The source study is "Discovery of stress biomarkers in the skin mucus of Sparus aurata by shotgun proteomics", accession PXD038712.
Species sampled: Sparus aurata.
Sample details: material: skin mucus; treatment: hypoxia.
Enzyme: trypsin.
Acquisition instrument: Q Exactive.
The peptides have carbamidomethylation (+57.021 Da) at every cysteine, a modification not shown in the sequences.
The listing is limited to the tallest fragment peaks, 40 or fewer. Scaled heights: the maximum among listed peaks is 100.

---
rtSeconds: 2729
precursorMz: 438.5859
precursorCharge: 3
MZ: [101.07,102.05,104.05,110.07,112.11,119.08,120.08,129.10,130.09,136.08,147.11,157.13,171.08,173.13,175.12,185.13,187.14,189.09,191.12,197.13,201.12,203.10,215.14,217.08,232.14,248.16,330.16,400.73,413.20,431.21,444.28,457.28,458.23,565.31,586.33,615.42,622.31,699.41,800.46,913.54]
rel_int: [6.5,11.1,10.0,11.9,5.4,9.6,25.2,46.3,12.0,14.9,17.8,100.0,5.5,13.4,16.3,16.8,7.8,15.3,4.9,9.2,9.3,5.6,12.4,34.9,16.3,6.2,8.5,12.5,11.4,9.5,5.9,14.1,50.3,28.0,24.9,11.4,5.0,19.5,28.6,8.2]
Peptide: AISEITLKPEGR
Posterior probability: 0.99
Calculated mass: 1312.7351 Da | Explained intensity: 68% | Bond coverage: 8 of 11 | Organism: Sparus aurata | Order taken from the database: A1-I2, S3-E4, P9-E10
Assigned peaks:
175.12,y1
232.14,y2
458.23,y4
586.33,y5
699.41,y6
800.46,y7
400.73,y7 2+
913.54,y8
457.28,y8 2+
565.31,y10 2+
185.13,b2
157.13,a2
173.13,internal-IS-CO
187.14,internal-IT-CO
189.09,internal-SE-CO
197.13,internal-IT-H2O
201.12,internal-IS
215.14,internal-IT
217.08,internal-SE
330.16,internal-ISE
431.21,internal-SEIT
102.05,E immonium